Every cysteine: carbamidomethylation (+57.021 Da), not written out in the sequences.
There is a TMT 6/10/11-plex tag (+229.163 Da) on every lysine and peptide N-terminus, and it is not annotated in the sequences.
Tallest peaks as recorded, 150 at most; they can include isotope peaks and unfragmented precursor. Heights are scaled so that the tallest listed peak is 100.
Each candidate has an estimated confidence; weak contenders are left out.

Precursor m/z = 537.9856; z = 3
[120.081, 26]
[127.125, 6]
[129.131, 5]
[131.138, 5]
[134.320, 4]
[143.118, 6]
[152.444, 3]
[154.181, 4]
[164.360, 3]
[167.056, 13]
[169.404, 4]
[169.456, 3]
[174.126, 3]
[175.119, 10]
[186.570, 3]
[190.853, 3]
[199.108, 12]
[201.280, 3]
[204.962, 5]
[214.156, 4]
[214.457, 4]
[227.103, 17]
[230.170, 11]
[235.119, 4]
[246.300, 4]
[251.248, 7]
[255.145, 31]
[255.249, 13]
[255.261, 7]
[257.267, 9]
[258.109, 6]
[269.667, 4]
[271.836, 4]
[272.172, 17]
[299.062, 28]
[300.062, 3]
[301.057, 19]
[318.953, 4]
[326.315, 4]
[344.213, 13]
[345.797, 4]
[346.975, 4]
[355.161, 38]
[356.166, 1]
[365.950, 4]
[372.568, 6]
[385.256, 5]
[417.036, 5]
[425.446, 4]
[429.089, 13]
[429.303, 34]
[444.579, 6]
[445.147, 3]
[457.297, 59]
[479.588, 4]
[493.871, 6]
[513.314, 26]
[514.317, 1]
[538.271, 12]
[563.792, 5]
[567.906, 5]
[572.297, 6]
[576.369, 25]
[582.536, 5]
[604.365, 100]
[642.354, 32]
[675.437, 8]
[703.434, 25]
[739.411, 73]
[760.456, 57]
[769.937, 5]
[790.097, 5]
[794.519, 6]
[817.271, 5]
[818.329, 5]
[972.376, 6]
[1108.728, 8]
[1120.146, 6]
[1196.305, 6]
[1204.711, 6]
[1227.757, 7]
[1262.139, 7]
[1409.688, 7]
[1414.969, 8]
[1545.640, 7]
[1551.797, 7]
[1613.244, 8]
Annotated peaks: 175.12 = y1; 272.17 = y2; 385.26 = y3; 513.31 = y4; 642.35 = y5; 739.41 = y6; 344.21 = b2; 457.30 = b3; 604.37 = b4; 703.43 = b5; 760.46 = b6; 255.15 = y2-NH3; 429.30 = a3; 576.37 = a4; 675.44 = a5; 199.11 = int PE-CO; 227.10 = int PE; 258.11 = int EQ; 355.16 = int PEQ; 120.08 = Imm-F; 230.17 = whole tag; 127.13 = tag reporter; 129.13 = tag reporter; 131.14 = tag reporter; 356.17 = int PEQ M+1; 514.32 = y4 M+1
Putative peptide: GGLFVGLPEQIPR
Confidence: very high, 99%
Other candidates: none close
Theoretical neutral mass: 1610.9347 Da; Mass error: +0.2 ppm; Matched intensity: 63%; Backbone bonds with an ion: 11 of 12; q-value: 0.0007; Precursor neutral mass: 1610.935 Da; Specificity: one end was not made by the enzyme

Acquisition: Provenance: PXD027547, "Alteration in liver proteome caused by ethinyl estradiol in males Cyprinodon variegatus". Species: Cyprinodon variegatus. Sample details: run type: fraction series; material: liver; sex: male; TMT mix: 5 ethinyl estradiol 100 ng/L pools and 5 solvent control (DMSO) pools; time: 7 days exposure. Peptides were produced with trypsin as the protease. Spectrometer: LTQ Orbitrap Elite.